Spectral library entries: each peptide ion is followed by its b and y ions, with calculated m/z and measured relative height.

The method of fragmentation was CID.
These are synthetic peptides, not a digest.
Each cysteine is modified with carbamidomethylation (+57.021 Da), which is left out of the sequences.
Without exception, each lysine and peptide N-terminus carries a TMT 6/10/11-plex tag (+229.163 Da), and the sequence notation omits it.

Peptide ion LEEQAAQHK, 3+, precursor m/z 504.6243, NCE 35
• 257.171;0.35 (y2^2+)
• 321.200;0.04 (y3^2+)
• 343.254;0.08 (b1)
• 356.719;0.19 (y4^2+)
• 376.276;1.00 (y1)
• 392.237;0.10 (y5^2+)
• 456.267;0.16 (y6^2+)
• 472.297;0.41 (b2)
• 513.335;0.71 (y2)
• 520.788;0.06 (y7^2+)
• 568.799;0.31 (b8^2+)
• 585.309;0.07 (y8^2+)
• 601.339;0.26 (b3)
• 641.393;0.21 (y3)
• 712.430;0.08 (y4)
• 729.398;0.26 (b4)
• 783.467;0.05 (y5)
• 800.435;0.31 (b5)
• 871.472;0.25 (b6)
• 999.531;0.24 (b7)

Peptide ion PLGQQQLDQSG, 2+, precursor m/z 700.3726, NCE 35
• 291.130;0.05 (y3)
• 406.157;0.20 (y4)
• 440.307;0.40 (b2)
• 497.328;0.75 (b3)
• 519.241;0.20 (y5)
• 625.387;0.70 (b4)
• 647.299;0.25 (y6)
• 753.446;0.45 (b5)
• 775.358;0.15 (y7)
• 881.504;0.65 (b6)
• 960.438;0.25 (y9)
• 994.588;1.00 (b7)
• 1109.615;0.30 (b8)

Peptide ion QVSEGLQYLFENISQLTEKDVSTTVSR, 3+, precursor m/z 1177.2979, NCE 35
• 358.229;0.09 (b1)
• 457.297;0.11 (b2)
• 462.267;0.01 (y4)
• 544.329;0.06 (b3)
• 563.315;0.02 (y5)
• 611.354;0.16 (y9^2+)
• 650.347;0.09 (y6)
• 673.372;0.19 (b4)
• 675.875;0.05 (y10^2+)
• 726.399;0.09 (y11^2+)
• 730.393;0.10 (b5)
• 749.415;0.61 (y7)
• 782.941;0.10 (y12^2+)
• 843.477;0.14 (b6)
• 846.970;0.03 (y13^2+)
• 864.442;0.08 (y8)
• 890.486;0.17 (y14^2+)
• 947.028;0.08 (y15^2+)
• 971.536;0.32 (b7)
• 1004.050;0.16 (y16^2+)
• 1068.571;0.20 (y17^2+)
• 1134.599;0.33 (b8)
• 1142.105;0.44 (y18^2+)
• 1221.700;0.17 (y9)
• 1247.683;0.24 (b9)
• 1280.179;0.15 (y20^2+)
• 1333.726;0.17 (b19^2+)
• 1344.208;0.17 (y21^2+)
• 1350.743;0.10 (y10)
• 1391.239;1.00 (b20^2+)
• 1394.752;0.12 (b10)
• 1400.750;0.09 (y22^2+)
• 1429.261;0.55 (y23^2+)
• 1440.773;0.27 (b21^2+)
• 1451.790;0.14 (y11)
• 1484.289;0.08 (b22^2+)
• 1493.782;0.15 (y24^2+)
• 1523.794;0.14 (b11)
• 1534.813;0.12 (b23^2+)
• 1537.298;0.14 (y25^2+)
• 1564.874;0.11 (y12)
• 1585.337;0.03 (b24^2+)
• 1586.832;0.14 (y26^2+)
• 1637.837;0.05 (b12)
• 1678.387;0.11 (b26^2+)
• 1750.921;0.10 (b13)
• 1779.965;0.23 (y14)
• 1837.953;0.08 (b14)
• 1893.049;0.02 (y15)
• 1966.012;0.03 (b15)

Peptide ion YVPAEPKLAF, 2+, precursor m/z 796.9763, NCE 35
• 393.234;0.46 (b1)
• 492.302;0.61 (b2)
• 551.329;0.75 (y8^2+)
• 589.355;0.02 (b3)
• 600.863;0.03 (y9^2+)
• 622.376;0.07 (b7^2+)
• 660.392;0.05 (b4)
• 678.918;0.41 (b8^2+)
• 707.465;0.03 (y4)
• 714.437;0.80 (b9^2+)
• 789.434;0.11 (b5)
• 804.518;0.32 (y5)
• 886.487;0.02 (b6)
• 933.561;0.05 (y6)
• 1004.598;0.04 (y7)
• 1101.651;1.00 (y8)
• 1200.719;0.21 (y9)

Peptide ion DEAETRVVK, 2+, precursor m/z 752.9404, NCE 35
• 345.197;0.26 (b1)
• 365.760;0.02 (y4^2+)
• 376.276;0.22 (y1)
• 416.284;0.08 (y5^2+)
• 466.238;0.07 (b6^2+)
• 474.240;0.10 (b2)
• 475.344;0.03 (y2)
• 480.806;0.01 (y6^2+)
• 515.772;0.11 (b7^2+)
• 516.324;0.12 (y7^2+)
• 545.277;0.08 (b3)
• 565.306;0.20 (b8^2+)
• 574.413;0.12 (y3)
• 580.845;0.40 (y8^2+)
• 674.319;0.86 (b4)
• 730.514;1.00 (y4)
• 775.367;0.04 (b5)
• 831.561;0.17 (y5)
• 931.468;0.06 (b6)
• 960.604;0.03 (y6)
• 1030.537;0.02 (b7)
• 1031.641;0.10 (y7)
• 1129.605;0.07 (b8)
• 1160.684;0.14 (y8)

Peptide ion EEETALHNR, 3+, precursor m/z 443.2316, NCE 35
• 175.119;0.09 (y1)
• 213.614;0.13 (y3^2+)
• 270.156;0.13 (y4^2+)
• 289.162;0.12 (y2)
• 305.675;0.07 (y5^2+)
• 356.198;0.22 (y6^2+)
• 359.213;0.06 (b1)
• 420.720;0.32 (y7^2+)
• 426.221;1.00 (y3)
• 485.241;0.03 (y8^2+)
• 488.255;0.08 (b2)
• 520.267;0.14 (b7^2+)
• 539.305;0.35 (y4)
• 577.288;0.06 (b8^2+)
• 610.342;0.11 (y5)
• 617.298;0.16 (b3)
• 711.390;0.05 (y6)
• 718.346;0.08 (b4)
• 789.383;0.19 (b5)
• 902.467;0.05 (b6)

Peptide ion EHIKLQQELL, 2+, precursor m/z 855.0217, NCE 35
• 359.213;0.05 (b1)
• 496.272;0.07 (b2)
• 540.352;0.07 (b5^2+)
• 604.382;0.15 (b6^2+)
• 609.356;0.09 (b3)
• 630.346;0.01 (y5)
• 668.411;0.22 (b7^2+)
• 675.919;0.03 (y9^2+)
• 732.932;1.00 (b8^2+)
• 743.430;0.02 (y6)
• 789.474;0.80 (b9^2+)
• 966.614;0.07 (b4)
• 1079.698;0.05 (b5)
• 1100.688;0.11 (y7)
• 1207.756;0.05 (b6)
• 1213.772;0.05 (y8)
• 1350.831;0.06 (y9)

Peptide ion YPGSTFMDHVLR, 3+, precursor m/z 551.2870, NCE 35
• 175.119;0.26 (y1)
• 262.669;0.39 (y4^2+)
• 288.203;0.25 (y2)
• 320.182;0.18 (y5^2+)
• 385.703;0.26 (y6^2+)
• 387.271;0.36 (y3)
• 393.234;0.34 (b1)
• 459.237;0.64 (y7^2+)
• 490.286;0.21 (b2)
• 509.761;0.30 (y8^2+)
• 524.330;0.80 (y4)
• 581.787;0.10 (y10^2+)
• 630.314;0.21 (y11^2+)
• 633.295;0.43 (b9^2+)
• 634.340;0.46 (b4)
• 639.357;1.00 (y5)
• 682.829;0.64 (b10^2+)
• 735.387;0.77 (b5)
• 739.371;0.38 (b11^2+)
• 770.398;0.87 (y6)
• 882.456;0.36 (b6)
• 917.466;0.20 (y7)
• 1013.496;0.10 (b7)
• 1018.514;0.02 (y8)
• 1128.523;0.20 (b8)

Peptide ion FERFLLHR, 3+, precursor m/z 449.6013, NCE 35
• 156.593;0.03 (y2^2+)
• 175.119;0.31 (y1)
• 312.178;0.05 (y2)
• 331.695;0.27 (b3^2+)
• 343.211;0.02 (y5^2+)
• 377.239;0.04 (b1)
• 405.229;0.06 (b4^2+)
• 421.261;0.35 (y6^2+)
• 425.262;0.11 (y3)
• 461.771;0.04 (b5^2+)
• 485.783;0.02 (y7^2+)
• 506.281;0.19 (b2)
• 518.313;0.11 (b6^2+)
• 538.346;0.06 (y4)
• 586.843;1.00 (b7^2+)
• 685.414;0.12 (y5)
• 1035.619;0.04 (b6)